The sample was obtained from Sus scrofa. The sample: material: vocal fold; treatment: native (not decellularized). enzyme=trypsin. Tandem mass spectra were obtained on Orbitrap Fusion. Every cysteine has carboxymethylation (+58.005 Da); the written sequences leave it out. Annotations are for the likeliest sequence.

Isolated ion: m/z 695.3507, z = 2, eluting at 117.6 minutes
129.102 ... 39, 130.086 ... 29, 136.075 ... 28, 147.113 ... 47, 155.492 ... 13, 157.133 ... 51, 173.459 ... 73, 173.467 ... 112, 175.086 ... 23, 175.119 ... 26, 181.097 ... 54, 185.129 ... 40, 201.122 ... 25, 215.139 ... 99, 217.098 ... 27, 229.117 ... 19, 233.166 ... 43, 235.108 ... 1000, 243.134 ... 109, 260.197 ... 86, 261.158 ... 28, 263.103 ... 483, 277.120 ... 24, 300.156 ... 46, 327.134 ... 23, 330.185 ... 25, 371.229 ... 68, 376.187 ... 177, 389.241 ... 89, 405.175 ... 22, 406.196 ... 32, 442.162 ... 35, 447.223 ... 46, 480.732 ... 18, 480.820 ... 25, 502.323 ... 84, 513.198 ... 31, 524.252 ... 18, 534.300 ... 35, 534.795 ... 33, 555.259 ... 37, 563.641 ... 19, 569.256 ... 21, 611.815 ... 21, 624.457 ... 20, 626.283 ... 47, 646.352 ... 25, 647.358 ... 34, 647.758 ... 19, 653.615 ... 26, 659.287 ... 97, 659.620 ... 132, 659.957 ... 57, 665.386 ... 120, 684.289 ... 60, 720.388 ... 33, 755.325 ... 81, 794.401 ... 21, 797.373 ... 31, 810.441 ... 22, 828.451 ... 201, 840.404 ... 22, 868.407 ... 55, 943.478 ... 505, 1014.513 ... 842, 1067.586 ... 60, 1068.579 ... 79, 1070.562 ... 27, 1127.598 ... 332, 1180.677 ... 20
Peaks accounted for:
* 147.113 = y1+ +K
* 260.197 = y2+ +L
* 389.241 = y3+ +E
* 502.323 = y4+ +L
* 665.386 = y5+ +Y
* 828.451 = y6+ +Y
* 943.478 = y7+ +D
* 1014.513 = y8+ +A
* 1127.598 = y9+ +L
* 263.103 = b2+ +DF
* 376.187 = b3+ +L
* 447.223 = b4+ +A
* 129.102 = y1-H2O+
* 130.086 = y1-NH3+
* 371.229 = y3-H2O+
* 810.441 = y6-H2O+
* 235.108 = a2+
* 157.133 = int. LA-CO
* 185.129 = int. LA
* 215.139 = int. LE-CO
* 233.166 = int. FL-CO
* 243.134 = int. LE
* 261.158 = int. FL
* 300.156 = int. LAD
* 327.134 = int. YY
* 406.196 = int. YLE
* 442.162 = int. DYY
* 513.198 = int. ADYY
* 569.256 = int. YYLE
* 136.075 = immonium Y
Sequence: DFLADYYLELK
Conf.: 0.99
Mods: none
Formula: C67H96N12O20
Theoretical neutral mass: 1388.6864 Da
Bonds covered: 9 of 10
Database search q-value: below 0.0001
Neutral mass: 1388.687 Da
Order taken from the database: D1-F2